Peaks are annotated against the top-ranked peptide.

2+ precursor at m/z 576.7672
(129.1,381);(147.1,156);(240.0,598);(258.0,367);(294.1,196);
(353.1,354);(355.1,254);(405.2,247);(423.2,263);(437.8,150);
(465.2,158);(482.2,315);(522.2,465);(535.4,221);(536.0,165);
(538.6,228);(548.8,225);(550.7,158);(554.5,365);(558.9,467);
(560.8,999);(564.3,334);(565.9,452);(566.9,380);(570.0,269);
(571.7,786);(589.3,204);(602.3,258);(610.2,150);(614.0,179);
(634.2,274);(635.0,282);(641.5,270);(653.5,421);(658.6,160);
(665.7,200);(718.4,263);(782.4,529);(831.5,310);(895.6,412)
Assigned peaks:
- 129.1: y1-H2O
- 147.1: y1
- 240.0: b2-H2O
- 258.0: b2
- 294.1: y2
- 353.1: b3-H2O
- 405.2: y3-H2O
- 423.2: y3
- 482.2: b4-H2O
- 522.2: y4
- 653.5: y5
- 782.4: y6
- 895.6: y7
Proposed peptides:
1) EQLEMVEM[+15.9949]K (99%)
Modified residues: oxidation on M8
Monoisotopic mass: 1151.5202 Da
Precursor mass error: -0.3 ppm
Intensity explained: 37%
Backbone bonds with an ion: 7 of 8
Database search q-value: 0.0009
Protein: Periaxin (Prx, O55103)
Neutral mass: 1151.520 Da

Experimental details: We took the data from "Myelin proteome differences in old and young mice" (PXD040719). Derived from Mus musculus. The study asks how the peripheral nerve myelin proteome changes with ageing in mice. Myelin fractions were isolated from pooled sciatic nerves of young (2-3 months) and old (18 months) mice, with three pools per age, and analysed by label-free proteomics. Sample conditions: strain: C57BL/6J; material: sciatic nerve myelin fraction (pooled nerves); extract: myelin isolated by sucrose gradient ultracentrifugation. Enzyme used for proteolysis: trypsin. Spectra were acquired by HCD fragmentation; the instrument was Orbitrap Fusion Lumos. MS2 resolution: low (0.5 m/z tolerance).